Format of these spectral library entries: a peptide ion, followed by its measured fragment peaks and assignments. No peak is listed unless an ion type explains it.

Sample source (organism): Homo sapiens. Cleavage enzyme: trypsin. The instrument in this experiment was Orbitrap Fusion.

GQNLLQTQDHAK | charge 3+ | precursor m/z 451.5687
110.071: 2996 [imm. H]
129.102: 10000 [y1-H2O]
130.086: 1470 [y1-NH3]
147.112: 2158 [y1]
169.061: 2944 [b2-NH3]
186.087: 3569 [b2]
200.140: 4719 [y2-H2O]
218.150: 1198 [y2]
283.103: 1170 [b3-NH3]
341.221: 1076 [int. NLL]
355.210: 2932 [y3]
405.695: 1659 [y7-NH3²⁺]
470.239: 1923 [y4]
699.348: 5405 [y6]
809.391: 1365 [y7-H2O]
810.384: 2834 [y7-NH3]
827.410: 2041 [y7]
940.487: 2590 [y8]
P(correct): 99%